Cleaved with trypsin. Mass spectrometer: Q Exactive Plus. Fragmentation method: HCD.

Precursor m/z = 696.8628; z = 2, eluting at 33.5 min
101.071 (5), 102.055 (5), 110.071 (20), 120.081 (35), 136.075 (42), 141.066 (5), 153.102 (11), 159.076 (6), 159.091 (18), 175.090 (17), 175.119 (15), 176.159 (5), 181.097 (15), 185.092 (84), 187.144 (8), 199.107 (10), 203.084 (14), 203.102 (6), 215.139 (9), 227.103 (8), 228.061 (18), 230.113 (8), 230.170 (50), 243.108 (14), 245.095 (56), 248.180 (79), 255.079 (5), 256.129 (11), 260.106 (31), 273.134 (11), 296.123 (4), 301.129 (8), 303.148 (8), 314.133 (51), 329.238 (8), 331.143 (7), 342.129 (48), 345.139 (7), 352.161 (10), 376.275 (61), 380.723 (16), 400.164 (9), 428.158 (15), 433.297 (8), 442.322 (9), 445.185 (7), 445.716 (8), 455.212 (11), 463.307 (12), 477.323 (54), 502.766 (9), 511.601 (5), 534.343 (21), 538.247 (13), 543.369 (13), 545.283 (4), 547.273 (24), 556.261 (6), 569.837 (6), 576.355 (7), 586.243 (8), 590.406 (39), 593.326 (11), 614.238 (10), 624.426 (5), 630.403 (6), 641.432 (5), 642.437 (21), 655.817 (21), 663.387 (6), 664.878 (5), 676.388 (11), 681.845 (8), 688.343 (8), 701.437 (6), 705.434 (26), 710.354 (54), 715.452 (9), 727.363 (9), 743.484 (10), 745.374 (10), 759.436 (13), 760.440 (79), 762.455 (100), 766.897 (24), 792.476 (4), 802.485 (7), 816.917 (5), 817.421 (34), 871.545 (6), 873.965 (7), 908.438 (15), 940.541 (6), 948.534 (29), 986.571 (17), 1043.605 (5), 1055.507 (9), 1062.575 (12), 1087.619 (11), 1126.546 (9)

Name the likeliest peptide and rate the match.
AMGANWGDLTK[TMT6plex], probability 0.99

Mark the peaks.
159.091,imm. W
175.090,a2
203.084,b2
230.170,tag ion
243.108,internal GAN
260.106,b3
303.148,a4
331.143,b4
376.275,y1
428.158,b5-NH3
445.185,b5
477.323,y2
590.406,y3
614.238,b6-NH3
688.343,parent-NH3++
705.434,y4
762.455,y5
948.534,y6
1062.575,y7

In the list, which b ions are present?
b2, b3, b4 and b5.